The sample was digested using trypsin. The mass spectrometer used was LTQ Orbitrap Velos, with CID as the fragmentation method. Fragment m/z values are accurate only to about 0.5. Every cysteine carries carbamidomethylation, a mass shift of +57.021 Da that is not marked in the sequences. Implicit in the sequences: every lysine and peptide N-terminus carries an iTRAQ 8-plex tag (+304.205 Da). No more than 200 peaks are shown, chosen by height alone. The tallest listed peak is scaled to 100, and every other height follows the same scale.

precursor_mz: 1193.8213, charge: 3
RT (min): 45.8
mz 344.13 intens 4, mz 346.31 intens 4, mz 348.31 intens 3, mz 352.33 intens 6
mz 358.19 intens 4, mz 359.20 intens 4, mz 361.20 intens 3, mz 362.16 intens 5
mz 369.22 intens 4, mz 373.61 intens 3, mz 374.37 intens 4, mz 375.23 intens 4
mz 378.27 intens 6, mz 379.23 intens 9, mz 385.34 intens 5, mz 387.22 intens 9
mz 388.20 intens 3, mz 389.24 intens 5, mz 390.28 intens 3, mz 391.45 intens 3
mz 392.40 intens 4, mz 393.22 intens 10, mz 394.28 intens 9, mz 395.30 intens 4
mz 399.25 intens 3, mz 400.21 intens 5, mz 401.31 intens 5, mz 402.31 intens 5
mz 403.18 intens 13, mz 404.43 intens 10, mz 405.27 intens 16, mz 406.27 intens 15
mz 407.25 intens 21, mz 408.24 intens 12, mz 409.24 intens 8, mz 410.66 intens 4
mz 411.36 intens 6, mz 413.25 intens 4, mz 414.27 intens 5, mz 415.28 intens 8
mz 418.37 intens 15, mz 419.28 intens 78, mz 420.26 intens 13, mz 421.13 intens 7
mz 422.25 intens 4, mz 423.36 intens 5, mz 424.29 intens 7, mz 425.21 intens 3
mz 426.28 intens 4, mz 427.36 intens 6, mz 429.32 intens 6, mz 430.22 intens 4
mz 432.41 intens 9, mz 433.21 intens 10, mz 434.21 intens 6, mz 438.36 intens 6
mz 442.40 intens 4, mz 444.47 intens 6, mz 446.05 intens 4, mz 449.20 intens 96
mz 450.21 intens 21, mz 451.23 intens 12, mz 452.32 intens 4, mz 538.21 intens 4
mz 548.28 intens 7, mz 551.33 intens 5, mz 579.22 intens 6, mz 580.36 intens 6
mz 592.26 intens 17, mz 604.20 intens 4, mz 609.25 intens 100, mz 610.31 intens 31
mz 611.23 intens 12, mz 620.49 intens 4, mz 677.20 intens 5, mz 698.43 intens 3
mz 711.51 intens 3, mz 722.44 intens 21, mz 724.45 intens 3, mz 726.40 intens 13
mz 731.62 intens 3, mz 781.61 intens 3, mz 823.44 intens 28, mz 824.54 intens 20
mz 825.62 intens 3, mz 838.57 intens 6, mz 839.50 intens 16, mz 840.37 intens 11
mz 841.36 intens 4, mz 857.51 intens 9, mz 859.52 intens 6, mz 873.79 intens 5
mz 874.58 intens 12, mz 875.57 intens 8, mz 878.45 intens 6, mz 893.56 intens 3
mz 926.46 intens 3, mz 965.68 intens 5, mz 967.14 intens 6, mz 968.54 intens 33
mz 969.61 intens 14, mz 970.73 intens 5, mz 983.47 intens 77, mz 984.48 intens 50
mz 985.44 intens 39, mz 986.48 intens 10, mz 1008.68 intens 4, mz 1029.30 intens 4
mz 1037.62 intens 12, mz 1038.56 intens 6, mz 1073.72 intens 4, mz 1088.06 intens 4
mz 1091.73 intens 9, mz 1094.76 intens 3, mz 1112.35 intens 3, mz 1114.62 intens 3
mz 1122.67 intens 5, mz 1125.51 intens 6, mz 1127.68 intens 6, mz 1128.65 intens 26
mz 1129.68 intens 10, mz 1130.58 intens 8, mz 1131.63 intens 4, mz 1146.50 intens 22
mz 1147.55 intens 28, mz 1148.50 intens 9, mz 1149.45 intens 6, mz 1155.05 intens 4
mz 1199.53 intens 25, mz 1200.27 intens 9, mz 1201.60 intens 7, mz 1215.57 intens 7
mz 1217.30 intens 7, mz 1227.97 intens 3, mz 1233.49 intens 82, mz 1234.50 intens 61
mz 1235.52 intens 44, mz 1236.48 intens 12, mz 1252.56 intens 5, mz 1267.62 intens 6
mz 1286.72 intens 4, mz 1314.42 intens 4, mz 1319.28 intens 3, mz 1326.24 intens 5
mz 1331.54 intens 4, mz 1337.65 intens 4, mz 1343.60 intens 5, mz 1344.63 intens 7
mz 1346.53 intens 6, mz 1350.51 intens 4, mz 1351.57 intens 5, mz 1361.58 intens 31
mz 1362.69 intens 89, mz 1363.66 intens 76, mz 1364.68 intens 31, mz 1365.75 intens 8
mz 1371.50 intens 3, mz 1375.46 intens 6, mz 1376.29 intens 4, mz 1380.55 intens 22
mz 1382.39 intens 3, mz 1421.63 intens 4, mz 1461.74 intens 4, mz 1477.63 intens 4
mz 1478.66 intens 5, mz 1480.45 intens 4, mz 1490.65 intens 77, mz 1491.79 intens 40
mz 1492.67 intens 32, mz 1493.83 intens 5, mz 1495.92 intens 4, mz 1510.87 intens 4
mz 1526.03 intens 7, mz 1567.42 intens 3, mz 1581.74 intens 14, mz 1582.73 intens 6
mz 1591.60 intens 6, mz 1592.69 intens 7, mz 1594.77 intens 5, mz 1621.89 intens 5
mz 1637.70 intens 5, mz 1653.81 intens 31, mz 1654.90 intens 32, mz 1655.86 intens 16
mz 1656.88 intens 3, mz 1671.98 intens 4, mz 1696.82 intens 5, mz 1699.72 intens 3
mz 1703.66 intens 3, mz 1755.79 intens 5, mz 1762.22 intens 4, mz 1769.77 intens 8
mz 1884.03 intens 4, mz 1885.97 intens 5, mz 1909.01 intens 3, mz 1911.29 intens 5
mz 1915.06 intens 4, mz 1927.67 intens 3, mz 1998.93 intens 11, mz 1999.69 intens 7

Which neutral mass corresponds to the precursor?
Using (m/z − 1.00728) × 3, the mass is 3578.442 Da.

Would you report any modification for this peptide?
None.

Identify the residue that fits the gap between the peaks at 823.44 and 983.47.
Observed 160.03, residue mass 160.03, matched to cysteine (C) with carbamidomethylation.

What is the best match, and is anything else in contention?
NCFLECAYQYDDDGYQSYCTICCGGR
Probability: 99%
Next best: none

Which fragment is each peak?
609.25 -> y5; 449.20 -> y4; 1362.69 -> b8; 1233.49 -> y10; 419.28 -> b1; 983.47 -> y8; 1490.65 -> b9; 1363.66 -> b8 13C; 1234.50 -> y10 13C; 984.48 -> y8 13C; 1491.79 -> b9 13C; 968.54 -> b5; 1654.90 -> b10 13C; 610.31 -> y5 13C; 1653.81 -> b10; 1361.58 -> y11; 823.44 -> y7; 1128.65 -> b6; 1199.53 -> b7; 1146.50 -> y9; 450.21 -> y4 13C; 722.44 -> y6; 592.26 -> y5-NH3; 839.50 -> b4; 969.61 -> b5 13C; 1581.74 -> y13; 726.40 -> b3; 420.26 -> b1 13C; 1998.93 -> b13; 840.37 -> b4 13C; 1129.68 -> b6 13C; 1582.73 -> y13 13C; 551.33 -> a2; 1343.60 -> y11-H2O; 698.43 -> a3

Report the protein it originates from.
DNA (cytosine-5)-methyltransferase 3A (Dnmt3a, Q1LZ53, Rattus norvegicus), residues 515 to 540.

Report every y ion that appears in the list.
y4, y5, y6, y7, y8, y9, y10, y11 and y13.

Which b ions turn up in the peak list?
b1, b3, b4, b5, b6, b7, b8, b9, b10 and b13.